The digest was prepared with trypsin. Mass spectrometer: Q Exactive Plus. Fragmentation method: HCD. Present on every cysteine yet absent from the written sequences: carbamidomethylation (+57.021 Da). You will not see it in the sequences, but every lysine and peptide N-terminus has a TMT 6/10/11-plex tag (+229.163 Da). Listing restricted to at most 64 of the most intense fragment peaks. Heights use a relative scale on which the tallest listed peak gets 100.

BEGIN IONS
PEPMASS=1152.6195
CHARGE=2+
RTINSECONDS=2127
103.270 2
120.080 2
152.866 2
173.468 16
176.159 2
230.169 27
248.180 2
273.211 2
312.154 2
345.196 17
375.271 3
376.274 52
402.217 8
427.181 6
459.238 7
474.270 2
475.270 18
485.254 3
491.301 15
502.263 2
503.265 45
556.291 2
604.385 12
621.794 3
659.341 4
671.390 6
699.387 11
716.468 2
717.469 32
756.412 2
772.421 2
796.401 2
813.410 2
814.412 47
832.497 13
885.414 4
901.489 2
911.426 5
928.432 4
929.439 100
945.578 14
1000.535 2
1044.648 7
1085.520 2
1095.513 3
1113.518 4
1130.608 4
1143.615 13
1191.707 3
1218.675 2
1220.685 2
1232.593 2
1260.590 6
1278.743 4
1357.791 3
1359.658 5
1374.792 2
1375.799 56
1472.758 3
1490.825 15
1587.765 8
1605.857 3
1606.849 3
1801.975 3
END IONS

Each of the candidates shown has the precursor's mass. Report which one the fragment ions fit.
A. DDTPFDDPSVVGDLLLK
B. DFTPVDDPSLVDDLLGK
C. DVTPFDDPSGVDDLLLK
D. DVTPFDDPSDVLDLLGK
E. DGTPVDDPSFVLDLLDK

Answer: E
The matched b and y ions number 2 for A, 2 for B, 6 for C, 2 for D and 24 for E.

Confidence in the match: 99%
Peaks accounted for: immonium F (120.080) | intact tag (230.169) | internal PVD (312.154) | b1 (345.196) | y1 (376.274) | b2 (402.217) | internal PVDD (427.181) | y2-NH3 (474.270) | a3 (475.270) | b3-H2O (485.254) | y2 (491.301) | b3 (503.265) | y3 (604.385) | internal PSFVLD (659.341) | a5 (671.390) | b5 (699.387) | y4 (717.469) | b6-H2O (796.401) | b6 (814.412) | y5 (832.497) | y14++ (901.489) | b7-H2O (911.426) | b7 (929.439) | y6 (945.578) | y7 (1044.648) | b9-H2O (1095.513) | b9 (1113.518) | prec-H2O++ (1143.615) | y8 (1191.707) | a10 (1232.593) | b10 (1260.590) | y9 (1278.743) | y10-H2O (1357.791) | b11 (1359.658) | y10 (1375.799) | y11 (1490.825) | b13 (1587.765) | y12 (1605.857) | y12 13C (1606.849) | y14 (1801.975)